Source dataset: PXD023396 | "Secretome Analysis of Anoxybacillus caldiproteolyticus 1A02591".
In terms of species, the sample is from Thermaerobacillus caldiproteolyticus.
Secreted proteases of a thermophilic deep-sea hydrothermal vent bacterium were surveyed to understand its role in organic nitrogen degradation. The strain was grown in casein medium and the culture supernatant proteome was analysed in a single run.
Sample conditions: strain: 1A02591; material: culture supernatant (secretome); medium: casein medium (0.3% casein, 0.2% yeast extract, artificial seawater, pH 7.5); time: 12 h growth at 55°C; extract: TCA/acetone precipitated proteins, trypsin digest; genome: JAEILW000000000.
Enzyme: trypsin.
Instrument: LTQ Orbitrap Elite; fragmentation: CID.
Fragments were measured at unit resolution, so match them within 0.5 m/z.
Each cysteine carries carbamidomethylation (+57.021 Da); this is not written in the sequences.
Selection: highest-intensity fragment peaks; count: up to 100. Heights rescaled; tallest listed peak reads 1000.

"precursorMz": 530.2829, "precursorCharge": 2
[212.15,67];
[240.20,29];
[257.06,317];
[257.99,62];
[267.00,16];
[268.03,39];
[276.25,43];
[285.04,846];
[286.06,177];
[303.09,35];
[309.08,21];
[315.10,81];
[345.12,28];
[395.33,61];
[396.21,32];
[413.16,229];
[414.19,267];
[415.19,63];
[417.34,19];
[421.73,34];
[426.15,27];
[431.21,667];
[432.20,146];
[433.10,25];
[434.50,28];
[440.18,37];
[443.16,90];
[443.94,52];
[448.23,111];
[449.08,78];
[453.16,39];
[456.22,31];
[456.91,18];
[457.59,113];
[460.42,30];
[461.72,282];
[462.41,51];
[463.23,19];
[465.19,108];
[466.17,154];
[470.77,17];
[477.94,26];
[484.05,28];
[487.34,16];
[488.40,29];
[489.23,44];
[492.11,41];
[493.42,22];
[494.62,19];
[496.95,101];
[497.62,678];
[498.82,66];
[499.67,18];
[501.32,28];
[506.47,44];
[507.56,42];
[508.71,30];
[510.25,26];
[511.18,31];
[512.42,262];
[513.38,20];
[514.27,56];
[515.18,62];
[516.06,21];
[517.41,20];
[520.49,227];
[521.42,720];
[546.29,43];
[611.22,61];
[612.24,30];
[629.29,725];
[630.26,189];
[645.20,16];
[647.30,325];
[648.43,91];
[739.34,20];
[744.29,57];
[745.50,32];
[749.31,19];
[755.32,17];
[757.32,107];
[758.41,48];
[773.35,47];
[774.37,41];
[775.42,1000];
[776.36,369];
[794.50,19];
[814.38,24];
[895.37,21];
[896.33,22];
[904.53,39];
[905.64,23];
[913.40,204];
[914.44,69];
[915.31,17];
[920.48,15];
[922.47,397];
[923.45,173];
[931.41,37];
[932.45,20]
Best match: HFKTDQGVK (99%)
Modified residues: none; Elemental formula: C47H74N14O14; Precursor error: +0.3 ppm; Explained intensity: 64%; Bonds covered: 8 of 8; Protein match: Catalase (HNR31_002477, A0A7V9Z7W0); Protein positions: 213-221; Cleavage: one end was not made by the enzyme; Order taken from the database: none
Fragment annotation: y7 = 775.42; b2 = 285.04; b5 = 629.29; p-H2O^2+ = 521.42; y4 = 431.21; y8 = 922.47; y7 13C = 776.36; y6 = 647.30; a2 = 257.06; y8^2+ = 461.72; y4-NH3 = 414.19; b3 = 413.16; b8 = 913.40; y8 13C = 923.45; y4 13C = 432.20; b6 = 757.32; y6 13C = 648.43; b5^2+ or y6-H2O^2+ = 315.10; b8 13C = 914.44; y4-NH3 13C = 415.19; b5-H2O = 611.22; b4 = 514.27; y5 = 546.29; y8-H2O = 904.53; y3 = 303.09; b7 = 814.38; y8-H2O 13C = 905.64; b8-NH3 = 896.33; b8-H2O = 895.37; b6-H2O = 739.34